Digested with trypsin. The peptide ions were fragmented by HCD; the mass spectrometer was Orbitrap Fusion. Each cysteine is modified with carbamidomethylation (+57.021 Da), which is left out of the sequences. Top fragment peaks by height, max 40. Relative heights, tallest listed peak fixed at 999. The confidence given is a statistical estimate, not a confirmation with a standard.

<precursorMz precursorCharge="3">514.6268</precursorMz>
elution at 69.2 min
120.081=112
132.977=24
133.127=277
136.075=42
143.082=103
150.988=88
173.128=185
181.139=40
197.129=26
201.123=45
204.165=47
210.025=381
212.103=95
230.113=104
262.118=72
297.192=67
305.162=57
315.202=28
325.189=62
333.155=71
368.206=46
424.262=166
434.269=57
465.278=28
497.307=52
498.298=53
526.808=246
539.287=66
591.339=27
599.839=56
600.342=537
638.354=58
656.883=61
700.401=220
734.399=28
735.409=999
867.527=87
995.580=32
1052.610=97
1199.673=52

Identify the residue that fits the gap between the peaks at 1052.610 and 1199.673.
gap=147.063; residue=phenylalanine (F); residue mass=147.068

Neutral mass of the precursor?
From (m/z − 1.00728) × 3 we get 1540.859 Da.

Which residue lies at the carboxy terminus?
The residue is arginine (R).

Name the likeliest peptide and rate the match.
* AASIFGGAK[Label:2H(4)]PVDTAAR[Label:13C(6)] (confidence 0.99)

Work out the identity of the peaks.
| m/z | ion |
|---|---|
| 120.08 | imm F |
| 143.08 | b2 |
| 173.13 | SI-CO internal |
| 181.14 | y1 |
| 197.13 | PV internal |
| 201.12 | SI internal |
| 204.17 | AK[Label:2H(4)] internal |
| 212.10 | b3-H2O |
| 230.11 | b3 |
| 262.12 | FGG internal |
| 325.19 | b4-H2O |
| 333.16 | FGGA internal |
| 368.21 | y7^2 |
| 424.26 | y4 |
| 434.27 | y8^2 |
| 498.30 | y10^2 |
| 526.81 | y11^2 |
| 539.29 | y5 |
| 591.34 | y12-H2O^2 |
| 600.34 | y12^2 |
| 638.35 | y6 |
| 656.88 | y13^2 |
| 700.40 | y14^2 |
| 735.41 | y7 |
| 867.53 | y8 |
| 995.58 | y10 |
| 1052.61 | y11 |
| 1199.67 | y12 |

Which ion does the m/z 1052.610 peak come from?
At m/z 1052.610: y11, corresponding to the last 11 residues (GGAKPVDTAAR), charge 1+.

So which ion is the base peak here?
m/z 735.409 is assigned as y7, that is, the last 7 residues (PVDTAAR), charge 1+.

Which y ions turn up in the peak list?
y1, y4, y5, y6, y7, y8, y10, y11, y12, y13 and y14.